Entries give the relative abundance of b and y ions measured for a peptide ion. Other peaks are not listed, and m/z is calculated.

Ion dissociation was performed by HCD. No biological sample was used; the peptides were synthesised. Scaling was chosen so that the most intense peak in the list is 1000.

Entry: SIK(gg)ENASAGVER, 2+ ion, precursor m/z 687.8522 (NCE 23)
	175.119; 50 <y1>
	201.123; 30 <b2>
	304.162; 120 <y2>
	443.261; 210 <b3>
	460.251; 80 <y4>
	531.289; 80 <y5>
	572.304; 170 <b4>
	587.794; 1000 <y10^2+>
	618.321; 120 <y6>
	686.347; 50 <b5>
	689.358; 50 <y7>
	757.384; 60 <b6>
	803.401; 220 <y8>
	844.416; 30 <b7>
	915.453; 40 <b8>
	932.443; 400 <y9>
	1071.543; 40 <b10>
	1174.581; 90 <y10>

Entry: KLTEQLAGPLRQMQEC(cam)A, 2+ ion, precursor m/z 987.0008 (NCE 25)
	242.186; 70 <b2>
	250.086; 160 <y2>
	379.128; 120 <y3>
	472.277; 110 <b4>
	507.187; 120 <y4>
	600.335; 110 <b5>
	713.419; 400 <b6>
	733.911; 70 <b13^2+>
	784.456; 480 <b7>
	797.940; 520 <b14^2+>
	841.478; 260 <b8>
	862.462; 940 <b15^2+>
	866.411; 130 <y15^2+>
	922.387; 130 <y7>
	922.953; 140 <y16^2+>
	942.477; 1000 <b16^2+>
	1132.524; 270 <y9>
	1189.545; 680 <y10>
	1260.582; 360 <y11>
	1373.666; 80 <y12>

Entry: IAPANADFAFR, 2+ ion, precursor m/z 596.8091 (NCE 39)
	175.119; 290 <y1>
	185.128; 130 <b2>
	282.181; 20 <b3>
	322.187; 90 <y2>
	393.224; 140 <y3>
	504.749; 150 <y9^2+>
	540.293; 1000 <y4>
	655.320; 360 <y5>
	726.357; 350 <y6>
	840.400; 990 <y7>
	911.437; 980 <y8>
	1008.490; 400 <y9>
	1079.527; 40 <y10>

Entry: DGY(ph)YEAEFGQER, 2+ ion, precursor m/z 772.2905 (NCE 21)
	175.119; 100 <y1>
	304.162; 150 <y2>
	416.085; 810 <b3>
	432.220; 100 <y3>
	489.242; 710 <y4>
	579.149; 320 <b4>
	636.310; 1000 <y5>
	686.266; 100 <y10^2+>
	708.191; 520 <b5>
	714.777; 90 <y11^2+>
	765.353; 700 <y6>
	779.228; 340 <b6>
	836.390; 770 <y7>
	908.271; 470 <b7>
	965.432; 500 <y8>
	1055.339; 320 <b8>
	1112.361; 50 <b9>
	1128.496; 660 <y9>
	1240.419; 50 <b10>
	1369.462; 50 <b11>

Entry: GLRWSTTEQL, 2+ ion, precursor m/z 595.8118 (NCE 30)
	132.102; 180 <y1>
	171.113; 30 <b2>
	260.160; 290 <y2>
	327.214; 210 <b3>
	389.203; 20 <y3>
	401.714; 50 <b7^2+>
	466.235; 140 <b8^2+>
	490.251; 40 <y4>
	513.293; 90 <b4>
	530.265; 30 <b9^2+>
	600.325; 180 <b5>
	701.373; 420 <b6>
	802.421; 550 <b7>
	931.463; 1000 <b8>
	1020.511; 30 <y8>
	1059.522; 230 <b9>

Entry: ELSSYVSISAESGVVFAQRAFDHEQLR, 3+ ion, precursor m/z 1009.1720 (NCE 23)
	243.134; 148 <b2>
	330.166; 111 <b3>
	417.198; 37 <b4>
	580.261; 185 <b5>
	679.330; 222 <b6>
	682.363; 296 <y5>
	685.850; 37 <y11^2+>
	759.384; 74 <y12^2+>
	766.362; 74 <b7>
	808.918; 37 <y13^2+>
	886.963; 111 <y15^2+>
	930.479; 148 <y16^2+>
	944.458; 74 <y7>
	966.478; 74 <b9>
	995.000; 185 <y17^2+>
	1030.519; 333 <y18^2+>
	1074.035; 963 <y19^2+>
	1130.577; 259 <y20^2+>
	1174.093; 1000 <y21^2+>
	1223.627; 481 <y22^2+>
	1305.159; 74 <y23^2+>
	1348.675; 74 <y24^2+>
	1392.191; 111 <y25^2+>

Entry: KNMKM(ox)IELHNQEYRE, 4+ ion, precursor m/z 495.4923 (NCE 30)
	148.060; 558 <y1>
	304.162; 116 <y2>
	325.162; 70 <b5^2+>
	362.667; 47 <y5^2+>
	374.186; 186 <b3>
	381.200; 93 <b9^3+>
	381.704; 23 <b6^2+>
	419.214; 256 <b10^3+>
	419.688; 163 <y6^2+>
	444.218; 23 <y10^3+>
	446.225; 70 <b7^2+>
	461.901; 93 <b11^3+>
	467.225; 930 <y3>
	488.218; 442 <y7^2+>
	493.230; 70 <y11^3+>
	502.281; 349 <b4>
	502.767; 70 <b8^2+>
	504.915; 23 <b12^3+>
	535.928; 140 <y12^3+>
	544.760; 512 <y8^2+>
	571.296; 302 <b9^2+>
	579.608; 326 <y13^3+>
	596.267; 1000 <y4>
	609.281; 488 <y9^2+>
	617.622; 860 <y14^3+>
	628.318; 116 <b10^2+>
	665.823; 628 <y10^2+>
	724.326; 395 <y5>
	739.341; 233 <y11^2+>
	803.388; 116 <y12^2+>
	838.369; 395 <y6>
	975.428; 116 <y7>